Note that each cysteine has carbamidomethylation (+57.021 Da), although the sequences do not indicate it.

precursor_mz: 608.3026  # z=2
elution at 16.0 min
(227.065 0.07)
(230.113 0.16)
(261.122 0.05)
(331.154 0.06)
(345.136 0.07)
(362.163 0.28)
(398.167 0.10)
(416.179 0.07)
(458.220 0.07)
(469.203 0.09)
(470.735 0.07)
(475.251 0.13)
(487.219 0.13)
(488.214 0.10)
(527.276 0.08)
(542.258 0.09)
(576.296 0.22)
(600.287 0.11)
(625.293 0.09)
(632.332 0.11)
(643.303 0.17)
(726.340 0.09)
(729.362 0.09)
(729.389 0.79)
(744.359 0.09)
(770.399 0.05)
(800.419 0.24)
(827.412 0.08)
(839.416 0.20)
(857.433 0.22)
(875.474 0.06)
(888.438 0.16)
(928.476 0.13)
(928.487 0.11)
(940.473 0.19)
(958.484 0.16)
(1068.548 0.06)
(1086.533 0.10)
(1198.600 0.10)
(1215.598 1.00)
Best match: TN[Deamidated]AGAAPTSAPTR (85%)
Mods: deamidation on N2
Molecular formula: C49H82N16O20
Mass error: +1.2 ppm
Backbone bonds with an ion: 5 of 12
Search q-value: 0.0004
Protein match: Protein-glutamate methylesterase/protein-glutamine glutaminase 1 (cheB1, O87717)
Taxon: Caulobacter vibrioides
Precursor neutral mass: 1214.591 Da
Residues whose order the peaks leave open: T1-A3, T8-R13
Peaks accounted for:
345.136 → b(4)+
398.167 → b(5)-H2O+
416.179 → b(5)+
469.203 → b(6)-H2O+
487.219 → b(6)+
632.332 → y(6)+
729.389 → y(7)+
800.419 → y(8)+
928.487 → y(10)+
1215.598 → parent+

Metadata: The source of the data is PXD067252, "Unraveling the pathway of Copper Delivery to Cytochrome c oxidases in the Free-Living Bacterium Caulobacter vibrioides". The sample material stems from Caulobacter vibrioides NA1000. Proteins were digested with trypsin. The peptides were measured on timsTOF Pro.